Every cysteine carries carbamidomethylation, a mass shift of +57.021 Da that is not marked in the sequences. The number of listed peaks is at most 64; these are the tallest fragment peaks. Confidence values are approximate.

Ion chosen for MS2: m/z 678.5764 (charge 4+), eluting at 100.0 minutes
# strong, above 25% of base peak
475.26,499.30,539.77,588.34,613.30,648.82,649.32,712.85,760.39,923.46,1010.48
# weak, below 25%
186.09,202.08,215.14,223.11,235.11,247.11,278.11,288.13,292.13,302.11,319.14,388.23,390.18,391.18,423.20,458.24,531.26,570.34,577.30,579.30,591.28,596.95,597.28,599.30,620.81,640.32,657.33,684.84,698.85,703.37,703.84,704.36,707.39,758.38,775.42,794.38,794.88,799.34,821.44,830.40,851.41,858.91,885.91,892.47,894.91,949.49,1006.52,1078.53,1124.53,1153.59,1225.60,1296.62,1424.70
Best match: N[+0.9840]GLHRPVSTDFAQYNSYGDISGGVR - 0.85
Formula: C117H175N35O40
Calculated monoisotopic mass: 2710.2736 Da
Share of listed intensity explained: 70%
Bond coverage: 15 of 24
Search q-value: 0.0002
Source protein: Actin-binding LIM protein 1 (Ablim1, Q8K4G5)
Taxon: Mus musculus
Order not fixed by the main ion series: N1-H4, P6-V7, S8-D10, G22-R25
Fragment matches: {"y8": 760.39, "y5": 475.26, "b13(2+)": 712.85, "b12(2+)+i": 649.32, "b11(2+)": 613.30, "b12(2+)": 648.82, "b10(2+)": 539.77, "y6": 588.34, "y9": 923.46, "y10": 1010.48, "y7": 703.37, "b12": 1296.62, "y4": 388.23, "b10": 1078.53, "b5": 579.30, "y11": 1124.53, "int YN": 278.11, "b14(2+)+i": 794.88, "b13": 1424.70, "b14(2+)": 794.38, "b16-H2O(2+)": 885.91, "b16(2+)": 894.91, "int NS": 202.08, "b7": 775.42, "int QY": 292.13, "b16(3+)": 596.95, "b11": 1225.60, "b15(2+)": 851.41, "b13-H2O(2+)": 703.84, "y5-NH3": 458.24, "b4": 423.20}

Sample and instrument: Sample organism: Mus musculus. Experimental condition: strain: Pkd1 flox/flox; Pax8rtTA; TetOCre; material: primary kidney cell culture; extract: anti-Anks3 immunoprecipitate, 75 kDa gel band. Proteolytic enzyme: trypsin. The measurements were made on Q Exactive Plus.